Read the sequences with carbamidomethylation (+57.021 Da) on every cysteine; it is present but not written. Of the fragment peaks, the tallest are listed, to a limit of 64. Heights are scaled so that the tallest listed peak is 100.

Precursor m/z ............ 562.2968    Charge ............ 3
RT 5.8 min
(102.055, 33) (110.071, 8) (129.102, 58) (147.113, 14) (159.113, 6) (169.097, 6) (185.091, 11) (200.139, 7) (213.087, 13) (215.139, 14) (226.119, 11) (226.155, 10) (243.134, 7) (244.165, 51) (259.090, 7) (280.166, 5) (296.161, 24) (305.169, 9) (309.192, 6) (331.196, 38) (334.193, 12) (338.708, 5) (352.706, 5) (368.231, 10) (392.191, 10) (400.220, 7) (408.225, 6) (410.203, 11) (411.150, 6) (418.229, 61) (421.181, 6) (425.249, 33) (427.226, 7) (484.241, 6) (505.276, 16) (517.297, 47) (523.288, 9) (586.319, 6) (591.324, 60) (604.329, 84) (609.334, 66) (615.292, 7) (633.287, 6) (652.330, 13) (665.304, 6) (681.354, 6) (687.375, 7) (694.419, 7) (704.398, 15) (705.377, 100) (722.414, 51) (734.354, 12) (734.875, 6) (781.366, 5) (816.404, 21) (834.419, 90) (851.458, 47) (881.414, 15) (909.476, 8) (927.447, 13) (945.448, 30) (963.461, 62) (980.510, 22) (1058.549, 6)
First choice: KAPAGPSLEETSVSSPK
Est. probability: 99%
Modifications: none | Cleavages seen: 13 of 16 | Measured neutral mass: 1683.869 Da | Order not fixed by the main ion series: K1-A2, P3-A4, P6-S7
Peak assignments: y1 = 147.11, y2 = 244.17, y3 = 331.20, y4 = 418.23, y5 = 517.30, y6 = 604.33, y7 = 705.38, y8 = 834.42, y9 = 963.46, b2 = 200.14, b4 = 368.23, b5 = 425.25, b7 = 609.33, b7^2 = 305.17, b8 = 722.41, b9 = 851.46, b10 = 980.51, y1-H2O = 129.10, y2-H2O = 226.16, y4-H2O = 400.22, y6-H2O = 586.32, y8-H2O = 816.40, y9-H2O = 945.45, b3-NH3 = 280.17, b5-NH3 = 408.23, b6-NH3 = 505.28, b7-H2O = 591.32, b8-H2O^2 = 352.71, a8 = 694.42, int AP = 169.10, int PS = 185.09, int LE-CO = 215.14, int PAG = 226.12, int LE = 243.13, int EE = 259.09, int PAGPS = 410.20, int PAGPSL = 523.29, Imm-E = 102.06

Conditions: The proteins had been digested by trypsin. Which instrument? Orbitrap Fusion Lumos.